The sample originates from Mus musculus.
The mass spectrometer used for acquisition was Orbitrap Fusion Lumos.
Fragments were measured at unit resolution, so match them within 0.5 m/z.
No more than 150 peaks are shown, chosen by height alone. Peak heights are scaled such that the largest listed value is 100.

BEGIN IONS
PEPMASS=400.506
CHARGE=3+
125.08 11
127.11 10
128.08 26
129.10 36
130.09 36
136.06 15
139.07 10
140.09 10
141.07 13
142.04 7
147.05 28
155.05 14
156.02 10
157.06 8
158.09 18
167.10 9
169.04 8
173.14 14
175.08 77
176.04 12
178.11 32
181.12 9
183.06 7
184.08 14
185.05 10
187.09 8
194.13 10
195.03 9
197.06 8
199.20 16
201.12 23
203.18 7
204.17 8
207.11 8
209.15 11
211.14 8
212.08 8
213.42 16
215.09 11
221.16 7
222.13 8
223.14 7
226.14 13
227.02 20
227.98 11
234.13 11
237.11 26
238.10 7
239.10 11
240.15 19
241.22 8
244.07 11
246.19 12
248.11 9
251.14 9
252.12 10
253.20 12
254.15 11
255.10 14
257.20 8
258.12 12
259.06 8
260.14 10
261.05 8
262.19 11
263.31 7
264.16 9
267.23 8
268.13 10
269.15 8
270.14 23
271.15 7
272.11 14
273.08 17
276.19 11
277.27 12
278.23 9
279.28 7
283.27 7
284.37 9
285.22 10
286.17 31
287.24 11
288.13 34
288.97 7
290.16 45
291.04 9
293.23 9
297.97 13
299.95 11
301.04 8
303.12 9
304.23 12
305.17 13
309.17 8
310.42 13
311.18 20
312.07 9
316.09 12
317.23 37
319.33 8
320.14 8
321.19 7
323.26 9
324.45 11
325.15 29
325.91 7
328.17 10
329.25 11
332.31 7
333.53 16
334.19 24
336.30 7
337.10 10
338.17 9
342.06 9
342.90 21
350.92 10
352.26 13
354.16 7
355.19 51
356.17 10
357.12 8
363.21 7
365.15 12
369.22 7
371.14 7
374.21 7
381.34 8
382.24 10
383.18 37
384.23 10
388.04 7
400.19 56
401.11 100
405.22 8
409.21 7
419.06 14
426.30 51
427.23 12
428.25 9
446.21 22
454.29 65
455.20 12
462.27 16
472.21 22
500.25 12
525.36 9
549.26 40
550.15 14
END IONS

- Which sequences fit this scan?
  RES(+79.97)VVSGDDR
Certainty: 95%

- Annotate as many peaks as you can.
  175.08 is y1; 454.29 is b4-H3PO4; 355.19 is b3-H3PO4; 290.16 is y2; 549.26 is y5; 129.10 is a1; 178.11 is b3-H3PO4^2; 286.17 is b2; 462.27 is y4; 550.15 is y5 13C; 455.20 is b4-H3PO4 13C; 356.17 is b3-H3PO4 13C; 405.22 is y3

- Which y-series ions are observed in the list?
  y1, y2, y3, y4 and y5.

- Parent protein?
  Microtubule-associated protein 1B (Map1b, P14873), residues 987 to 996.